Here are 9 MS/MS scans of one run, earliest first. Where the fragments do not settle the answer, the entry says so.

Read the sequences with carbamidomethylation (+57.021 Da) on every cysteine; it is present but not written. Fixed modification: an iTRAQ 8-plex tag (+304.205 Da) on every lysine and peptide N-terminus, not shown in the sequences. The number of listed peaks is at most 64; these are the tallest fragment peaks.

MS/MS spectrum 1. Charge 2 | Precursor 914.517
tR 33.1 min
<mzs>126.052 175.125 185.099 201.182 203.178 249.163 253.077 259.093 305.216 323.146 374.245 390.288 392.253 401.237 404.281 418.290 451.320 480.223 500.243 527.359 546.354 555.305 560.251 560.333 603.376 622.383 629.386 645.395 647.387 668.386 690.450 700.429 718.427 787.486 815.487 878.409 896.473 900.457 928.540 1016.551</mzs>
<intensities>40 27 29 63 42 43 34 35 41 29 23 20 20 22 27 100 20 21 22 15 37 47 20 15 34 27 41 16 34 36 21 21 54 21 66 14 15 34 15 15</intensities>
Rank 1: SYIFIYDGNK (confidence 0.60)
Identified fragments:
| m/z | ion |
|---|---|
| 555.305 | b2 |
| 668.386 | b3 |
| 900.457 | y5 |
| 622.383 | y3 |
| 451.320 | y1 |
| 928.540 | b5 |

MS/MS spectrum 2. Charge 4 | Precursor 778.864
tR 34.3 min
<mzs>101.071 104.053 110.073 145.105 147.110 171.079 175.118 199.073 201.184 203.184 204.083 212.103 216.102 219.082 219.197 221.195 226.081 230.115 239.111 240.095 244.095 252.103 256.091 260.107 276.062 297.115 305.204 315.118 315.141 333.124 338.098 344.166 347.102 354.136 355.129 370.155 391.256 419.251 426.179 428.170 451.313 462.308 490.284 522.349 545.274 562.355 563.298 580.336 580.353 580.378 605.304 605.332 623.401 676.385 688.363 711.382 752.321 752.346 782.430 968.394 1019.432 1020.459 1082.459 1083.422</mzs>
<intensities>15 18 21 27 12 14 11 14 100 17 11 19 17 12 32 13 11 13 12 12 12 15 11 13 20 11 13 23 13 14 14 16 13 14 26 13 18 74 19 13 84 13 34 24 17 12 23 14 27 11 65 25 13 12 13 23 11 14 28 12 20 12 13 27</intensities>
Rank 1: NADM(ox)SEDMQQDAVDCATQAMEK (confidence 0.85)
Share of listed intensity explained: 24%
Identified fragments:
| m/z | ion |
|---|---|
| 451.313 | y1 |
| 419.251 | b1 |
| 490.284 | b2 |
| 782.430 | y4 |
| 580.353 | y2 |
| 391.256 | a1 |
| 104.053 | M immonium |
| 101.071 | Q immonium |
| 752.346 | b4 |

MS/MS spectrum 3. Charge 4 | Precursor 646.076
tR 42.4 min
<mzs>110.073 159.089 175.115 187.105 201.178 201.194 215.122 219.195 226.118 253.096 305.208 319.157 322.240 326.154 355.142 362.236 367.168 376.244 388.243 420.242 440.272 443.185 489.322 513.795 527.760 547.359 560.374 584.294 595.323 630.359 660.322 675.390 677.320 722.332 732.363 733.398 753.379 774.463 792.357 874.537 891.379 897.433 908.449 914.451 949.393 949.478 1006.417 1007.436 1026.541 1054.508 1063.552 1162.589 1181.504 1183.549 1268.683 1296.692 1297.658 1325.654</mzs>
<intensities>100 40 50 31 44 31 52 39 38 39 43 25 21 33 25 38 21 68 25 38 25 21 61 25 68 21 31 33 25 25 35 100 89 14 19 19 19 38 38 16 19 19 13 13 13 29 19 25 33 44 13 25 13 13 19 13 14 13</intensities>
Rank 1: GREMFEITGLHDVDQGWMR (confidence 0.50)
Identified fragments:
| m/z | ion |
|---|---|
| 110.073 | H immonium |
| 677.320 | y5 |
| 527.760 | b6²⁺ |
| 159.089 | W immonium |
| 792.357 | y6 |
| 362.236 | b1 |
| 630.359 | b3-NH3 |
| 1268.683 | b8 |
| 908.449 | b5-NH3 |

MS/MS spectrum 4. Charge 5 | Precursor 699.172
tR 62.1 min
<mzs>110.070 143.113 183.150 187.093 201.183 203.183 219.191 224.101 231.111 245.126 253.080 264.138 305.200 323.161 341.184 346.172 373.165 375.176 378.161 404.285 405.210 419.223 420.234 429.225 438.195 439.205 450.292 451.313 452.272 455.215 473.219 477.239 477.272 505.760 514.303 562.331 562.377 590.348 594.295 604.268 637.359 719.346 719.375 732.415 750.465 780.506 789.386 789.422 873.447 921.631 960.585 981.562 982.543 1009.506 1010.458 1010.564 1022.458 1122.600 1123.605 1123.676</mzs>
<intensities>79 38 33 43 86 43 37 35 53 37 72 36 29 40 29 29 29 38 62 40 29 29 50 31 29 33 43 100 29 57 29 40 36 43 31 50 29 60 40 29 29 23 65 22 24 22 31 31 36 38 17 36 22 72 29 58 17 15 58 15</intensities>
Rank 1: DGIEPGHIPGSVNIPFTEFLTSEGLEK (confidence 0.90)
Share of listed intensity explained: 27%
Identified fragments:
| m/z | ion |
|---|---|
| 451.313 | y1 |
| 110.070 | H immonium |
| 719.375 | b4 |
| 378.161 | internal-FTE |
| 590.348 | b3 |
| 1123.605 | b8 |
| 420.234 | b1 |
| 505.760 | b7²⁺ |
| 873.447 | b6 |
| 789.422 | b13²⁺ |
| 346.172 | internal-PFT |
| 750.465 | y4 |

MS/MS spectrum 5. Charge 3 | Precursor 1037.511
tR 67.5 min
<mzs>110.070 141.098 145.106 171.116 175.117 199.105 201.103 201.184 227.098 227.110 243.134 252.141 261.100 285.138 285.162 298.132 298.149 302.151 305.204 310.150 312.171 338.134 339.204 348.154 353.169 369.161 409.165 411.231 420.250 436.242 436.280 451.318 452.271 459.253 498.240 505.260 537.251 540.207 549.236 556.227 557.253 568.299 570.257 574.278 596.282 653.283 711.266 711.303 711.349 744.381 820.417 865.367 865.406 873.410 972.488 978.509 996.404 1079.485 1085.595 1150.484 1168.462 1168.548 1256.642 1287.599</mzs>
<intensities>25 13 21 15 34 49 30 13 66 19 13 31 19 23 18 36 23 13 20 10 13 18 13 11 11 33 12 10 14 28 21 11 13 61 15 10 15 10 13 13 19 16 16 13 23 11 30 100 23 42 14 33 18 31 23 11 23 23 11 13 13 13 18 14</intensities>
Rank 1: MCDPGMTAFEPEALGNLVEGLDFHR (confidence 0.90)
Share of listed intensity explained: 32%
Identified fragments:
| m/z | ion |
|---|---|
| 711.303 | b3 |
| 459.253 | y3 |
| 744.381 | y6 |
| 175.117 | y1 |
| 873.410 | y7 |
| 110.070 | H immonium |
| 972.488 | y8 |
| 596.282 | b2 |
| 557.253 | y4-NH3 |
| 1256.642 | y11 |
| 568.299 | a2 |
| 574.278 | y4 |
| 1150.484 | b8-H2O |
| 1085.595 | y9 |
| 348.154 | internal-AFE |

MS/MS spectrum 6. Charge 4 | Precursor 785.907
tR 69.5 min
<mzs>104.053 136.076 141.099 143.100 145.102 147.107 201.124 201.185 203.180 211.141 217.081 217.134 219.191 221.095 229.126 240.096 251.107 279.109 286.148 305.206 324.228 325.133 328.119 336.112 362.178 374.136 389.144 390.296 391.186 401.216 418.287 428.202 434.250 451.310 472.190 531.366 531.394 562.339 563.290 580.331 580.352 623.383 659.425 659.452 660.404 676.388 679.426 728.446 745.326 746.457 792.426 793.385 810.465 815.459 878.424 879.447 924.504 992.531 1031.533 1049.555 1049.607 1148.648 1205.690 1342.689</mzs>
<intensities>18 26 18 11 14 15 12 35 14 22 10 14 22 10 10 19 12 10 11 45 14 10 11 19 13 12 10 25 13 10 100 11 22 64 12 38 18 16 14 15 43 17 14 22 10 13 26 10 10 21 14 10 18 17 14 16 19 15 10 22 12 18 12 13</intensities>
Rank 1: ILQSSSEVGYDAMLGDFVNMVEK (confidence 0.90)
Share of listed intensity explained: 41%
Identified fragments:
| m/z | ion |
|---|---|
| 418.287 | b1 |
| 451.310 | y1 |
| 580.352 | y2 |
| 679.426 | y3 |
| 136.076 | Y immonium |
| 390.296 | a1 |
| 1049.555 | b7 |
| 659.452 | b3 |
| 746.457 | b4 |
| 924.504 | y5 |
| 1148.648 | b8 |
| 810.465 | y4 |
| 104.053 | M immonium |
| 562.339 | y2-H2O |
| 878.424 | y13-NH3²⁺ |
| 1342.689 | y9 |
| 1205.690 | b9 |
| 728.446 | b4-H2O |

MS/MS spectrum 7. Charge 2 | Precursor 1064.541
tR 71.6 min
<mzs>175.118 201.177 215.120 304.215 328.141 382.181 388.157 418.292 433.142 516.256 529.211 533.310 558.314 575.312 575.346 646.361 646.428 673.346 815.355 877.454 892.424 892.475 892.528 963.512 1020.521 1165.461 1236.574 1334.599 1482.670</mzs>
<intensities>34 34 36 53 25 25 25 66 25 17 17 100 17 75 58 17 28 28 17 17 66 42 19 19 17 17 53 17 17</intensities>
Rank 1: LDLMDAGTDAMDVLMGR (confidence 0.90)
Share of listed intensity explained: 35%
Identified fragments:
| m/z | ion |
|---|---|
| 418.292 | b1 |
| 892.424 | y8 |
| 1236.574 | y12 |
| 892.475 | b5 |
| 175.118 | y1 |
| 673.346 | y6-NH3 |
| 963.512 | b6 |
| 558.314 | y5-NH3 |
| 1020.521 | b7 |

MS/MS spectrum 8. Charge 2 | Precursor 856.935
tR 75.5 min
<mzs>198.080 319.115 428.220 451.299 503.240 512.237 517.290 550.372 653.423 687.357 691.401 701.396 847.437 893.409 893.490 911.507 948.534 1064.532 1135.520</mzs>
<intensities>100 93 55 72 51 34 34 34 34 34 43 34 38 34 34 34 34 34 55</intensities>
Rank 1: ICLENCAEIMR (confidence 0.65)
Identified fragments:
| m/z | ion |
|---|---|
| 1135.520 | y9 |
| 691.401 | b3 |
| 893.409 | y7 |

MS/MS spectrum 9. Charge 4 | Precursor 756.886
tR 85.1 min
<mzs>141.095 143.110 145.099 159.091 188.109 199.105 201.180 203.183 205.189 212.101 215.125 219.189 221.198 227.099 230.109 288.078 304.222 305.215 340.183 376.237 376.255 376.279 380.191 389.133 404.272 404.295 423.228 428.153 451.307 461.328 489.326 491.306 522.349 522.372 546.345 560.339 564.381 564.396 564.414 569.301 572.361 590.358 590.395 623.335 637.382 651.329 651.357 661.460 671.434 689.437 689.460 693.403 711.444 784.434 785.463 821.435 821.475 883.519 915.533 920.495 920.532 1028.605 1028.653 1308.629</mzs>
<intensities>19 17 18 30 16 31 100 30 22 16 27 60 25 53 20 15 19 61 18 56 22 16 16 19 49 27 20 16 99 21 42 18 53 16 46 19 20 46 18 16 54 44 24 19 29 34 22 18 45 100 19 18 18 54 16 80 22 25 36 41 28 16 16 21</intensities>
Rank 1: VSCLGVTDDGMAVATGSWDSFLK (confidence 0.90)
Share of listed intensity explained: 23%
Identified fragments:
| m/z | ion |
|---|---|
| 451.307 | y1 |
| 821.435 | b5 |
| 784.434 | y12-H2O²⁺ |
| 404.272 | b1 |
| 564.396 | y2 |
| 159.091 | W immonium |
| 920.532 | b6 |
| 651.357 | b3 |
| 1308.629 | b10 |
| 623.335 | a3 |
| 491.306 | b2 |
| 376.279 | a1 |

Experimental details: The sample was taken from Rattus norvegicus. The study looks for brain proteins altered in sepsis-associated encephalopathy in a rat model. Rats got cecal ligation and puncture (CLP) or sham surgery, whole brains were taken 24 h later, and pooled brain lysates from both groups were compared by isobaric-labelled quantitative proteomics. The sample: strain: Sprague-Dawley; material: whole brain tissue; time: 24 h after surgery; mixed groups: cecal ligation and puncture sepsis and sham surgery. Proteolysis was carried out with trypsin. These spectra were measured on TripleTOF 5600.